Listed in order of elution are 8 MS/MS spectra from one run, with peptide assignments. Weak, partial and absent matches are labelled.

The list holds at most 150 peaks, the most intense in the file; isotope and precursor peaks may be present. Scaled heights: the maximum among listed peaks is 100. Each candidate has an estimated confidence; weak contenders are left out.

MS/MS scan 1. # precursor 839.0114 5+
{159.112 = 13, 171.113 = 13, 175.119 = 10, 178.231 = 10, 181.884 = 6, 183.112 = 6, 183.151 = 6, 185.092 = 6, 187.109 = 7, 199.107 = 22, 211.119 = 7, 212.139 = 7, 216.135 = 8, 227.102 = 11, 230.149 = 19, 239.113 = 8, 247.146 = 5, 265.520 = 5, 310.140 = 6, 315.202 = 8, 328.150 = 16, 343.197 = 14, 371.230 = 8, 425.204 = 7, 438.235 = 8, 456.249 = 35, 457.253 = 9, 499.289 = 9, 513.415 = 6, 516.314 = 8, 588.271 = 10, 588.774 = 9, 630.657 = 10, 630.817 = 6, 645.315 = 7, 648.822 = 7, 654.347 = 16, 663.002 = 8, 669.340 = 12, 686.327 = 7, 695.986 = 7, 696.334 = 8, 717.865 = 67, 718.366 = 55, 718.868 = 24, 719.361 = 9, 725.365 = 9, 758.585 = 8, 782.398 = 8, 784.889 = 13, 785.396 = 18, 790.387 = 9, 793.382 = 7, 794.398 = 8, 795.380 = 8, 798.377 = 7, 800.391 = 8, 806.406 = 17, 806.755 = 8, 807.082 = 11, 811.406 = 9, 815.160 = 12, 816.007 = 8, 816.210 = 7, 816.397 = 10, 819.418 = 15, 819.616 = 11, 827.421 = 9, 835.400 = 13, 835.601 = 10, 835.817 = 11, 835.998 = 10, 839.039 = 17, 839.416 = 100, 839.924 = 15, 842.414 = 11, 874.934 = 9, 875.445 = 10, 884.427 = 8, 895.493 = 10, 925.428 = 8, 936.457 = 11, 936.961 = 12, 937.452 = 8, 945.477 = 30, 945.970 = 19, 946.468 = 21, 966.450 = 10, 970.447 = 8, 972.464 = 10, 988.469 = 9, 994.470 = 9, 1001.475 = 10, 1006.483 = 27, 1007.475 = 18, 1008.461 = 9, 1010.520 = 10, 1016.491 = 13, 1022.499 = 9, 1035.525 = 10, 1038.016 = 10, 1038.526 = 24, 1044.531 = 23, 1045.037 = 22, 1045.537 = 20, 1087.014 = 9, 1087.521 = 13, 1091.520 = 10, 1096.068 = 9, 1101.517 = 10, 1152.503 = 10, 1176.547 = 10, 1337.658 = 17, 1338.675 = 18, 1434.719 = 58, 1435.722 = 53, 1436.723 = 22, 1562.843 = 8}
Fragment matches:
516.314: y4
895.493: y7 +ELH
1010.520: y8 +D
1337.658: y11 +PTE
669.340: y11++
1434.719: y12 +P
717.865: y12++
1562.843: y13 +K
945.477: y16++ +PET
630.657: y16+++
1044.531: y18++ +PT
972.464: y25+++
216.135: b2 +KS
315.202: b3 +V
588.271: b15+++
371.230: y3-NH3
499.289: y4-NH3
1035.525: y18-H2O++
199.107: b2-NH3
988.469: b9-NH3
1091.520: b19-NH3++
310.140: TPE-H2O internal
328.150: TPE internal
425.204: PTPE internal
654.347: PTPETK internal
718.366: y12++ isotope
718.868: y12++ 2nd isotope
1045.037: y18++ isotope
1045.537: y18++ 2nd isotope
1435.722: y12 isotope
1436.723: y12 2nd isotope
Interpretation: KSVYGLQNDIRSHS[Phospho]PTHTPTPETKPPTEDELHQQIK via the M+2 peak [45%]; alternatively KSVYGLQNDIRSHSPTHT[Phospho]PTPETKPPTEDELHQQIK via the M+2 peak [10%]; alternatively KSVY[Phospho]GLQN[Deamidated]DIRSHSPTHTPTPETKPPTEDELHQQIK via the M+1 peak [10%]; alternatively KSVY[Phospho]GLQNDIRSHSPTHTPTPETKPPTEDELHQQIK via the M+2 peak [10%]
Measured neutral mass: 4190.021 Da (M+2 peak)

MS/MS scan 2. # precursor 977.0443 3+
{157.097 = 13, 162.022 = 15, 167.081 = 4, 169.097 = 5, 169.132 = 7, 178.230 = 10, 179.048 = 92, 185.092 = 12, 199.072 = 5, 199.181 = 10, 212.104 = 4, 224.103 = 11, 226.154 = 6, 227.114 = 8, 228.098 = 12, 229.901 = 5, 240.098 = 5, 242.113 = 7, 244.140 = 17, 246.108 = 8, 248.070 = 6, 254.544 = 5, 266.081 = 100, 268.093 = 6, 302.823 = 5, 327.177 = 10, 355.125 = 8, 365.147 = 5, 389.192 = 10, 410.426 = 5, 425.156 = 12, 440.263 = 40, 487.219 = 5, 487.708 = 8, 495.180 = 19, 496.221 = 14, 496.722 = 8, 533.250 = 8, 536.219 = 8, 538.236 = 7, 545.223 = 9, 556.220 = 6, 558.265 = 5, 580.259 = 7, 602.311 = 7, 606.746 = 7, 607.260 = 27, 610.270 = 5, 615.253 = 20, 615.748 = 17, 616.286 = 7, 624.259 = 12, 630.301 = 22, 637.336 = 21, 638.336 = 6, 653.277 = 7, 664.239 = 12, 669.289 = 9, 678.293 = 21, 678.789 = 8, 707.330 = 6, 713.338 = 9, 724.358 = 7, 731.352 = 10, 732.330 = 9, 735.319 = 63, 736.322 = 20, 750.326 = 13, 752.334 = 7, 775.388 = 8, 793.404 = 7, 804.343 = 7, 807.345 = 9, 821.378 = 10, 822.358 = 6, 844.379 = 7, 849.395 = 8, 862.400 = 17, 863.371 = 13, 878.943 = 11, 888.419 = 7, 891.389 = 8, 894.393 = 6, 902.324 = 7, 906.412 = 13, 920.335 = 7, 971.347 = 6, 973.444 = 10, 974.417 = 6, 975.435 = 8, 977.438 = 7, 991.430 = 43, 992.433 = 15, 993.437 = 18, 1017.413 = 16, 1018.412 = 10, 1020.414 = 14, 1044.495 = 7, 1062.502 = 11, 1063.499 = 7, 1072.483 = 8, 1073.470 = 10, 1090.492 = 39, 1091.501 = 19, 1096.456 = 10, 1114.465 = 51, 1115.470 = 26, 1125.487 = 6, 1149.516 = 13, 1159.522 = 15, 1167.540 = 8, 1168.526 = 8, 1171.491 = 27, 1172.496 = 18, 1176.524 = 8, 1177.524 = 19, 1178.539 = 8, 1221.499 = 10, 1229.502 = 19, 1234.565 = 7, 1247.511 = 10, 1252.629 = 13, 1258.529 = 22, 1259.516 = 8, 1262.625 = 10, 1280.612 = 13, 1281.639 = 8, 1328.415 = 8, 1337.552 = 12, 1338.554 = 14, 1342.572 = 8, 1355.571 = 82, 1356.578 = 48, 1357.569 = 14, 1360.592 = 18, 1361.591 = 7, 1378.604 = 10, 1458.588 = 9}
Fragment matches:
179.048: y1 +C[Carbamidomethyl]
266.081: y2 +S
365.147: y3 +V
1017.413: y9
1114.465: y10 +P
1171.491: y11 +G
1258.529: y12 +S
1355.571: y13 +P
678.293: y13++
244.140: b2 +SR
425.156: b3 +T[Phospho]
538.236: b4 +L
920.335: b7 +S[Phospho]QS
248.070: y2-H2O
1096.456: y10-H2O
1337.552: y13-H2O
669.289: y13-H2O++
227.114: b2-NH3
327.177: b3-H3PO4
440.263: b4-H3PO4
607.260: b5-H3PO4
735.319: b6-H3PO4
822.358: b7-H3PO4
902.324: b7-H2O
495.180: b8-H3PO4++
157.097: PS-CO internal
167.081: PS-H2O internal
185.092: PS internal
224.103: PSG-H2O internal
228.098: SGT-H2O internal
242.113: PSG internal
246.108: SGT internal
389.192: PPGH internal
678.789: y13++ isotope
736.322: b6-H3PO4 isotope
1018.412: y9 isotope
1115.470: y10 isotope
1172.496: y11 isotope
1338.554: y13-H2O isotope
1356.578: y13 isotope
Interpretation: SRT[Phospho]LS[Phospho]QSS[Phospho]ESGTLPSGPPGHTMEVSC[Carbamidomethyl] [50%]; alternatively S[Phospho]RTLS[Phospho]QSS[Phospho]ESGTLPSGPPGHTMEVSC[Carbamidomethyl] [20%]; alternatively SRT[Phospho]LS[Phospho]QSSES[Phospho]GTLPSGPPGHTMEVSC[Carbamidomethyl] [10%]; alternatively SRT[Phospho]LS[Phospho]QSSESGT[Phospho]LPSGPPGHTMEVSC[Carbamidomethyl] [5%]
The doubt is over which residue is modified.
Measured neutral mass: 2928.111 Da

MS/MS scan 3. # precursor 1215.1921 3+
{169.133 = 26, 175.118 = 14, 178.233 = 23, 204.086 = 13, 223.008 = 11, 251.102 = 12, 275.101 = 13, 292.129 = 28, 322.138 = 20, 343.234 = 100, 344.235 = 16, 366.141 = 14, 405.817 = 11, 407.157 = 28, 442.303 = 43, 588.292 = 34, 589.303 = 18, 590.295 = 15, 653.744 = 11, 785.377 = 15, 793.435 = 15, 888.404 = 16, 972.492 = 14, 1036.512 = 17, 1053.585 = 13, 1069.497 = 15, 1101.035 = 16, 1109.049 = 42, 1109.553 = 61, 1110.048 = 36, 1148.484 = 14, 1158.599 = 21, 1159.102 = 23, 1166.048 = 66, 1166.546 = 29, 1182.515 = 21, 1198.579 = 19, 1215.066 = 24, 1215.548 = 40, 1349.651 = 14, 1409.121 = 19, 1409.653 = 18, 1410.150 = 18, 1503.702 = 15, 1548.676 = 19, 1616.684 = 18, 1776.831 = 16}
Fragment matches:
343.234: y3 +PVK
442.303: y4 +V
972.492: y9
1349.651: y12 +YVD
1109.049: y19++
1158.599: y20++ +V
322.138: b3 +SAY
1069.497: y10-H2O
407.157: YQD internal
344.235: y3 isotope
1109.553: y19++ isotope
1110.048: y19++ 2nd isotope
1159.102: y20++ isotope
Interpretation: SAYQDYDS[Phospho]DSDVPEELKRDYVDEQTGDVPVK via the M+1 peak [25%]; alternatively SAYQDYDSDS[Phospho]DVPEELKRDYVDEQTGDVPVK via the M+1 peak [15%]; alternatively SAYQDY[Phospho]DSDSDVPEELKRDYVDEQTGDVPVK via the M+1 peak [15%]; alternatively S[Phospho]AYQDYDSDSDVPEELKRDYVDEQTGDVPVK via the M+1 peak [5%]
The doubt is over which residue is modified.
Measured neutral mass: 3642.554 Da (M+1 peak)

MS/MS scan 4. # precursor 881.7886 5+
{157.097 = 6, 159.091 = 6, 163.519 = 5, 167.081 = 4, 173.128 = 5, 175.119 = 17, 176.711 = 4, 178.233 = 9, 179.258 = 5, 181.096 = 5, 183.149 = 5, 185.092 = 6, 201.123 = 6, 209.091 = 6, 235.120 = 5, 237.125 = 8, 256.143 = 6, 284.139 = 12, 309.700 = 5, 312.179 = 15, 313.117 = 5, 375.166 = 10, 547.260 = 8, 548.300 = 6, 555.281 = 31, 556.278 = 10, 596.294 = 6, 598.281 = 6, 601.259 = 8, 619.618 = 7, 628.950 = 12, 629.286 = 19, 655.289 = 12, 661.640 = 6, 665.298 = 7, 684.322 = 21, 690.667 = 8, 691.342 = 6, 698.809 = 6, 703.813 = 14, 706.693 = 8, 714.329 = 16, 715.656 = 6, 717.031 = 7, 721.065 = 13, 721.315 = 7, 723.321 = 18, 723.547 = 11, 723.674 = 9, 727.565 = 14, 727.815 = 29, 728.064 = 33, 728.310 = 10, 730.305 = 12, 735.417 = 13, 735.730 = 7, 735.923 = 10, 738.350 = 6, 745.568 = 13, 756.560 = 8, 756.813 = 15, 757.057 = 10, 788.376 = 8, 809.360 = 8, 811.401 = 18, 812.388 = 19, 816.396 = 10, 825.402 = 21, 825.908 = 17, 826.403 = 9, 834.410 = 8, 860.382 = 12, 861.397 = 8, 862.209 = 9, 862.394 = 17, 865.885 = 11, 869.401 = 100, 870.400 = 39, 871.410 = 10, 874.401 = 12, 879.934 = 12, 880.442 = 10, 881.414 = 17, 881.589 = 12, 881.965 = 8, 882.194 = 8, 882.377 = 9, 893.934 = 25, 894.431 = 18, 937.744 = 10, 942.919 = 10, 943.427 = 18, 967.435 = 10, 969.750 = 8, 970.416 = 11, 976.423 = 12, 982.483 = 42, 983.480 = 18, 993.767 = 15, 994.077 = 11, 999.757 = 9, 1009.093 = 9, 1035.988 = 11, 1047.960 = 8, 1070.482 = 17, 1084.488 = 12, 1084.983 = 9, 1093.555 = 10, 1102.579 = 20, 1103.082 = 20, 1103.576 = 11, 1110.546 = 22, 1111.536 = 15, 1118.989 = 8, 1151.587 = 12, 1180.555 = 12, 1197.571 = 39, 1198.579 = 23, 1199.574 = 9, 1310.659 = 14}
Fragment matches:
175.119: y1 +R
312.179: y2 +H
555.281: y4 +GW
684.322: y5 +E
812.388: y6 +Q
869.401: y7 +G
982.483: y8 +L
1110.546: y9 +Q
1197.571: y10 +S
1310.659: y11 +L
691.342: y12++ +A
1118.989: y19++
655.289: b11++
874.401: b15++
942.919: b16++ +H
628.950: b16+++
1084.488: b18++ +PW
723.321: b18+++
547.260: y9-NH3++
1180.555: y10-NH3
825.402: b15-H3PO4++
865.885: b15-NH3++
893.934: b16-H3PO4++
881.589: precursor^5
159.091: W immonium
629.286: b16+++ isotope
825.908: b15-H3PO4++ isotope
826.403: b15-H3PO4++ 2nd isotope
870.400: y7 isotope
871.410: y7 2nd isotope
894.431: b16-H3PO4++ isotope
943.427: b16++ isotope
983.480: y8 isotope
1084.983: b18++ isotope
1198.579: y10 isotope
1199.574: y10 2nd isotope
Interpretation: ARS[Phospho]ASQDRLEDVTTHHPWPC[Carbamidomethyl]S[Phospho]TSQDALSQLGQEGWHR via the M+1 peak [10%]; alternatively ARSAS[Phospho]QDRLEDVTTHHPWPC[Carbamidomethyl]S[Phospho]TSQDALSQLGQEGWHR via the M+1 peak [10%]; alternatively ARS[Phospho]ASQDRLEDVTTHHPWPC[Carbamidomethyl]STS[Phospho]QDALSQLGQEGWHR via the M+1 peak [10%]; alternatively ARSAS[Phospho]QDRLEDVTTHHPWPC[Carbamidomethyl]STS[Phospho]QDALSQLGQEGWHR via the M+1 peak [10%]
The doubt is over which residue is modified.
Measured neutral mass: 4403.907 Da (M+1 peak)

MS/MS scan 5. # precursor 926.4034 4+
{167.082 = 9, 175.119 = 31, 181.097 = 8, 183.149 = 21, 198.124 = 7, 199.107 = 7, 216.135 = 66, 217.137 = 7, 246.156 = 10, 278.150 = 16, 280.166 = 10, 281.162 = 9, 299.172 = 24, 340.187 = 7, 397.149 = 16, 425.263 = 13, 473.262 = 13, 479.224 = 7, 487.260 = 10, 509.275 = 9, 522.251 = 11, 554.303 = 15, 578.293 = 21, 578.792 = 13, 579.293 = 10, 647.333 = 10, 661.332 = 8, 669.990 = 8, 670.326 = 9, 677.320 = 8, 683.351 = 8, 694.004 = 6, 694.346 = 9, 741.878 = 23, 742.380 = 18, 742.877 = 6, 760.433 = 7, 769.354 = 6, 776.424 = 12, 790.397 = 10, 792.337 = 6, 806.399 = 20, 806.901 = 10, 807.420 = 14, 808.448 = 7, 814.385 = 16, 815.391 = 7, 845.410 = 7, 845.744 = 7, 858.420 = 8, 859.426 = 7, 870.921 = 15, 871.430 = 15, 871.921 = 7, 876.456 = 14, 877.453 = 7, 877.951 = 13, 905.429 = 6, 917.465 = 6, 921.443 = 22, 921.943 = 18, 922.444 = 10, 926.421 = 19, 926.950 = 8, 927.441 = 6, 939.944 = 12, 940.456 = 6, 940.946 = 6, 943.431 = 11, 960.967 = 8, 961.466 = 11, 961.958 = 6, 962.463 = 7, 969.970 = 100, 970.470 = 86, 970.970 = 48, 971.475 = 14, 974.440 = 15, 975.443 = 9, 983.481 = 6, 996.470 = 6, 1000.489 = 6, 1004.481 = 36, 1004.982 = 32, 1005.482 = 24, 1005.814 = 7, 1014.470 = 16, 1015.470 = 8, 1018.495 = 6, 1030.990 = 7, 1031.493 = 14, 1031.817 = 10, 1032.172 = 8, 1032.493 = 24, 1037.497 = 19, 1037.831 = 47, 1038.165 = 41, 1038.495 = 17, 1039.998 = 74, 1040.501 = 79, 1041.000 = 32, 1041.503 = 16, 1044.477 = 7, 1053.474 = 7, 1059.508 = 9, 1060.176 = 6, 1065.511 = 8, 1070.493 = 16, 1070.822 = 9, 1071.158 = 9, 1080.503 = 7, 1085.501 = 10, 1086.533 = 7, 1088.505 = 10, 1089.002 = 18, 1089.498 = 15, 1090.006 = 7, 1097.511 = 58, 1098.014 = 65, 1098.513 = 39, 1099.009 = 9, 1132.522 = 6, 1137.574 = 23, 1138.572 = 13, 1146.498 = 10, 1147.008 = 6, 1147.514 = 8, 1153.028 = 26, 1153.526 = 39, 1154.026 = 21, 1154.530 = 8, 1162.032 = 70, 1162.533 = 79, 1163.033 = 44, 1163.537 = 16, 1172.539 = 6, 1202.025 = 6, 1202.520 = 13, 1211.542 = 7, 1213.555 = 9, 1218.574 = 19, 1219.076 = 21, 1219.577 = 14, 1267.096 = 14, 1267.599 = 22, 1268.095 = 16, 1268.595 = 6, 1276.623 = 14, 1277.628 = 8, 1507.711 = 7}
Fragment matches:
175.119: y1 +R
425.263: y3 +LH
554.303: y4 +E
683.351: y5 +E
814.385: y6 +M
943.431: y7 +E
1014.470: y8 +A
1085.501: y9 +A
1213.555: y10 +Q
741.878: y12++ +LR
806.399: y13++ +E
870.921: y14++ +E
921.443: y15++ +T
969.970: y16++ +P
1053.474: y17++ +S[Phospho]
1089.002: y18++ +A
1146.498: y19++ +D
216.135: b2 +SK
397.149: b3 +T[Phospho]
792.337: b7
960.967: y16-H2O++
961.466: y16-NH3++
1004.481: y17-H3PO4++
1044.477: y17-H2O++
1039.998: y18-H3PO4++
1097.511: y19-H3PO4++
1162.032: y20-H3PO4++
1202.025: y20-H2O++
1202.520: y20-NH3++
1218.574: y21-H3PO4++
1267.096: y22-H3PO4++
198.124: b2-H2O
199.107: b2-NH3
299.172: b3-H3PO4
694.346: b7-H3PO4
974.440: b9-H3PO4
340.187: PIE internal
509.275: PPSNL internal
217.137: b2 isotope
742.380: y12++ isotope
742.877: y12++ 2nd isotope
806.901: y13++ isotope
815.391: y6 isotope
871.430: y14++ isotope
921.943: y15++ isotope
922.444: y15++ 2nd isotope
970.470: y16++ isotope
970.970: y16++ 2nd isotope
971.475: y16++ 3rd isotope
975.443: b9-H3PO4 isotope
1004.982: y17-H3PO4++ isotope
1005.482: y17-H3PO4++ 2nd isotope
1015.470: y8 isotope
1040.501: y18-H3PO4++ isotope
1041.000: y18-H3PO4++ 2nd isotope
1041.503: y18-H3PO4++ 3rd isotope
1089.498: y18++ isotope
1090.006: y18++ 2nd isotope
1098.014: y19-H3PO4++ isotope
1098.513: y19-H3PO4++ 2nd isotope
1099.009: y19-H3PO4++ 3rd isotope
1147.008: y19++ isotope
1147.514: y19++ 2nd isotope
1162.533: y20-H3PO4++ isotope
1163.033: y20-H3PO4++ 2nd isotope
1163.537: y20-H3PO4++ 3rd isotope
1219.076: y21-H3PO4++ isotope
1219.577: y21-H3PO4++ 2nd isotope
1267.599: y22-H3PO4++ isotope
1268.095: y22-H3PO4++ 2nd isotope
1268.595: y22-H3PO4++ 3rd isotope
Interpretation: SKT[Phospho]PPSNLS[Phospho]PIEDAS[Phospho]PTEELRQAAEMEELHR [90%]
Cleavages seen: 20 of 30 | Measured neutral mass: 3701.584 Da | Residues whose order the peaks leave open: S1-K2, P4-N7, L8-E12, L20-R21, L29-H30

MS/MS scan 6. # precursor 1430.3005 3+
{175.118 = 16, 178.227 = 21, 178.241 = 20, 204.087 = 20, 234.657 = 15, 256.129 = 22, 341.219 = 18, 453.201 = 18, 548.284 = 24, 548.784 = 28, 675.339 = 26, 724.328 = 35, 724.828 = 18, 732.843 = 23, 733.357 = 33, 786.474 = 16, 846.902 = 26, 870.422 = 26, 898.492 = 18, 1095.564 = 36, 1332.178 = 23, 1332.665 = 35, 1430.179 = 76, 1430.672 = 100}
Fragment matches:
175.118: y1 +R
733.357: y6
870.422: y7 +H
1095.564: y9 +PK
548.284: y9++
724.328: y12++ +GQS[Phospho]
256.129: b3 +TPG
675.339: y12-H3PO4++
732.843: y13-H3PO4++
846.902: y15-H3PO4++
548.784: y9++ isotope
724.828: y12++ isotope
Interpretation: TPGLSQS[Phospho]LALSSDESLDMIDDEILDDGQS[Phospho]PKHTQSQNR via the M+1 peak [15%]; alternatively TPGLSQSLALS[Phospho]SDESLDMIDDEILDDGQS[Phospho]PKHTQSQNR via the M+1 peak [10%]; alternatively TPGLSQSLALSS[Phospho]DESLDMIDDEILDDGQS[Phospho]PKHTQSQNR via the M+1 peak [10%]; alternatively TPGLS[Phospho]QSLALSSDESLDMIDDEILDDGQS[Phospho]PKHTQSQNR via the M+1 peak [10%]
The doubt is over which residue is modified.
Measured neutral mass: 4287.880 Da (M+1 peak)

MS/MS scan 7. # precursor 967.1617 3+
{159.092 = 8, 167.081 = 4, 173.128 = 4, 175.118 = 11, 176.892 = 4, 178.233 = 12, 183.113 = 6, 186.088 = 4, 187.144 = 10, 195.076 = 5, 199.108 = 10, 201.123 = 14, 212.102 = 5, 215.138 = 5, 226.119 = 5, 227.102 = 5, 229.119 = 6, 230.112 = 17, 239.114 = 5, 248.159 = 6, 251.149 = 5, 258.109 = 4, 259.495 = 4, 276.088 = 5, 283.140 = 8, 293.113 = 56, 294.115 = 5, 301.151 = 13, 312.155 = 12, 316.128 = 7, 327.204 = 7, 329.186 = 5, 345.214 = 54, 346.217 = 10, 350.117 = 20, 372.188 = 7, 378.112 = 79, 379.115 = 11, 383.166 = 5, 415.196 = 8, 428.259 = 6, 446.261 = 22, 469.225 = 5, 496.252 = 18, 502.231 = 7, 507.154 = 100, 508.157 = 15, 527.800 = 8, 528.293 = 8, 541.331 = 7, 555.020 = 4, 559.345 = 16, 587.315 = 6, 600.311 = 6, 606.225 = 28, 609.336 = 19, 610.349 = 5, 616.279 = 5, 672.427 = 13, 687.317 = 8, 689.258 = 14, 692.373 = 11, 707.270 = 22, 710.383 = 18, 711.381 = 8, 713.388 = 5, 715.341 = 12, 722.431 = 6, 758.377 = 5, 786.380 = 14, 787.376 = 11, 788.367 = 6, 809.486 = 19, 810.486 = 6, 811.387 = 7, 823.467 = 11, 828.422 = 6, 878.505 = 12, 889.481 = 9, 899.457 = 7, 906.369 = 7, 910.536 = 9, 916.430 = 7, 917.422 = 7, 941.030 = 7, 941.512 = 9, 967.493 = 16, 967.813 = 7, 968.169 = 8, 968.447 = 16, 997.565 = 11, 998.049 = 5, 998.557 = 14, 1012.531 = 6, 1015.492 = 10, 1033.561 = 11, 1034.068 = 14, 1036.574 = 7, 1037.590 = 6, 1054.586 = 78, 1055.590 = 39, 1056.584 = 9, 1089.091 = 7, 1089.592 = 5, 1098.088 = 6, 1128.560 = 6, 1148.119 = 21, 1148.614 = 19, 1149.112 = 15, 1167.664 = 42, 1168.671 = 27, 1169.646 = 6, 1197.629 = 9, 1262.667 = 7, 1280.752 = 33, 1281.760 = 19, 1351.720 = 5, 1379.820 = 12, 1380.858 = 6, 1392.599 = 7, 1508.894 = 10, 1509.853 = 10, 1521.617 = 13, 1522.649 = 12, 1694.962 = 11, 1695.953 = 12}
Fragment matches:
248.159: y2 +TK
345.214: y3 +P
446.261: y4 +T
559.345: y5 +L
672.427: y6 +I
809.486: y7 +H
910.536: y8 +T
997.565: y9 +S
1054.586: y10 +G
527.800: y10++
1167.664: y11 +I
1280.752: y12 +L
1379.820: y13 +V
1508.894: y14 +E
1694.962: y15 +W
378.112: b3 +C[Pyro-carbamidomethyl]AY
507.154: b4 +E
606.225: b5 +V
707.270: b6 +T
906.369: b8 +QA
327.204: y3-H2O
428.259: y4-H2O
541.331: y5-H2O
1036.574: y10-H2O
689.258: b6-H2O
350.117: a3
173.128: VT-CO internal
183.113: VT-H2O internal
186.088: AN internal
187.144: LT-CO internal
199.108: TP internal
201.123: VT internal
212.102: TQ-H2O internal
215.138: LT internal
229.119: EV internal
230.112: TQ internal
239.114: TH internal
251.149: HI internal
283.140: TQA-H2O internal
293.113: YE internal
301.151: TQA internal
316.128: WE internal
383.166: GSTH internal
415.196: WEV internal
159.092: W immonium
294.115: YE internal isotope
346.217: y3 isotope
379.115: b3 isotope
508.157: b4 isotope
810.486: y7 isotope
1055.590: y10 isotope
1056.584: y10 2nd isotope
1168.671: y11 isotope
1281.760: y12 isotope
1695.953: y15 isotope
Interpretation: C[Pyro-carbamidomethyl]AYEVTQANGKWEVLIGSTHILTPTK [70%]
Measured neutral mass: 2898.463 Da

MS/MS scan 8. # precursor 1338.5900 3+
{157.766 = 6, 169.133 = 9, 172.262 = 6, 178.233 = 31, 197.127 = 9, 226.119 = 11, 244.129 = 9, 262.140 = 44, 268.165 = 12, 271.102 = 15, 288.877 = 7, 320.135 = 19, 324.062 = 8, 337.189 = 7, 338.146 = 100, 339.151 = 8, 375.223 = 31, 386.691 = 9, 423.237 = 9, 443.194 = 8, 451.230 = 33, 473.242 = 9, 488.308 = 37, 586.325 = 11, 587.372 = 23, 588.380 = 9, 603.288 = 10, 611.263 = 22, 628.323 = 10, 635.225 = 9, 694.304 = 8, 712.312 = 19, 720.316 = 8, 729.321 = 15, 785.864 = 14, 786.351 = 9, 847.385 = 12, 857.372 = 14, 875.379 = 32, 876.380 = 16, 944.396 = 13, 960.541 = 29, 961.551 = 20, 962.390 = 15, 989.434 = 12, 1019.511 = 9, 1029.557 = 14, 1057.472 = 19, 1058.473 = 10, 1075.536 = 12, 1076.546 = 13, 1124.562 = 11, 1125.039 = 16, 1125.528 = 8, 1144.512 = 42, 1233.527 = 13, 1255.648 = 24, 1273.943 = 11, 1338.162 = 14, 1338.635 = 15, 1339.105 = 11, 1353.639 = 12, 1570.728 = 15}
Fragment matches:
262.140: y2 +DK
375.223: y3 +I
488.308: y4 +I
587.372: y5 +V
960.541: y8 +PFE
1353.639: y11 +PES[Phospho]
338.146: b3 +AEH
451.230: b4 +I
226.119: b4++
611.263: b5 +C[Carbamidomethyl]
712.312: b6 +T
875.379: b7 +Y
244.129: y2-H2O
423.237: y7-H2O++
1029.557: y9-H3PO4
1255.648: y11-H3PO4
628.323: y11-H3PO4++
320.135: b3-H2O
694.304: b6-H2O
857.372: b7-H2O
944.396: b8-H2O
1057.472: b9-H2O
1144.512: b10-H3PO4
729.321: b13-H3PO4++
1570.728: b14-H3PO4
785.864: b14-H3PO4++
169.133: PV-CO internal
197.127: PV internal
268.165: PVA internal
473.242: PFEV internal
586.325: PFEVI internal
339.151: b3 isotope
588.380: y5 isotope
876.380: b7 isotope
961.551: y8 isotope
1058.473: b9-H2O isotope
Interpretation: AEHIC[Carbamidomethyl]TYSLS[Phospho]PSELPVASVEKDS[Phospho]PES[Phospho]PFEVIIDK [60%]; alternatively AEHIC[Carbamidomethyl]TYSLS[Phospho]PSELPVAS[Phospho]VEKDSPES[Phospho]PFEVIIDK [15%]; alternatively AEHIC[Carbamidomethyl]TYS[Phospho]LSPSELPVASVEKDS[Phospho]PES[Phospho]PFEVIIDK [5%]; alternatively AEHIC[Carbamidomethyl]TYSLSPS[Phospho]ELPVASVEKDS[Phospho]PES[Phospho]PFEVIIDK [5%]
The doubt is over which residue is modified.
Measured neutral mass: 4012.748 Da

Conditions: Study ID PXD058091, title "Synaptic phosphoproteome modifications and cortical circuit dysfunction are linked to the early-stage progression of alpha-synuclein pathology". Origin (species): Mus musculus. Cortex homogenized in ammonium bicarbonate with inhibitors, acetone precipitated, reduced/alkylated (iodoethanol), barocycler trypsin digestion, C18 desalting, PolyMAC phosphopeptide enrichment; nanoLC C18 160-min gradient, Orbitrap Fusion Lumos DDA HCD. The protease here was trypsin. Tandem mass spectra were obtained on Orbitrap Fusion Lumos by means of HCD fragmentation.